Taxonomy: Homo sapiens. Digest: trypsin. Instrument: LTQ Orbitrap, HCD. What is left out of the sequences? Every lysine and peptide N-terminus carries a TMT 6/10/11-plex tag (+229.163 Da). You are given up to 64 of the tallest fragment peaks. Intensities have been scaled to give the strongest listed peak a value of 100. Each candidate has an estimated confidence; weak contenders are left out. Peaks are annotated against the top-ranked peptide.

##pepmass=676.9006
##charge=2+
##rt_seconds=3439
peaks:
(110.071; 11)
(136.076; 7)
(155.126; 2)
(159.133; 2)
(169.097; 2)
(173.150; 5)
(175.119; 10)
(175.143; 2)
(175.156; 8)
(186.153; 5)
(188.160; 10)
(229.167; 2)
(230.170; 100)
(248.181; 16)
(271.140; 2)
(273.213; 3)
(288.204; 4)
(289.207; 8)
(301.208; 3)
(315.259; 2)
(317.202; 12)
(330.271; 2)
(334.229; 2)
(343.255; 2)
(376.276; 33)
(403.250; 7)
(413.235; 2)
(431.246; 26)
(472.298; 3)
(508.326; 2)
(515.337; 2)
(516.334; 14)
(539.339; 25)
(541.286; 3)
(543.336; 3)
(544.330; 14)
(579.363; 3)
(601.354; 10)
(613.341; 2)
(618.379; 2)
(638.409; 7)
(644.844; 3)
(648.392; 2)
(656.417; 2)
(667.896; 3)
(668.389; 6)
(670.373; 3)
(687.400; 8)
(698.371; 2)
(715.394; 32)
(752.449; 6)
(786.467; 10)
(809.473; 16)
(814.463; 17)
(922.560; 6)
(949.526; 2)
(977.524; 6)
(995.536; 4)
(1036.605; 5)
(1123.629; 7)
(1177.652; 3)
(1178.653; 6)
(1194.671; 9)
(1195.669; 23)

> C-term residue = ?
Lysine (K).

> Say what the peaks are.
376.276: y1, 539.339: y2, 638.409: y3, 752.449: y4, 809.473: y5, 922.560: y6, 1036.605: y7, 317.202: b1, 431.246: b2, 544.330: b3, 601.354: b4, 715.394: b5, 814.463: b6, 977.524: b7, 413.235: b2-H2O, 698.371: b5-NH3, 289.207: a1, 403.250: a2, 516.334: a3, 687.400: a5, 786.467: a6, 949.526: a7, 667.896: precursor-H2O²⁺, 668.389: precursor-NH3²⁺, 271.140: int(GNV), 136.076: Y immonium, 230.170: cleaved tag

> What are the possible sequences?
SNLGNVYK
Assignment confidence: very high

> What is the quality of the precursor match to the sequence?
Calc. m/z 676.9005, error +0.1 ppm.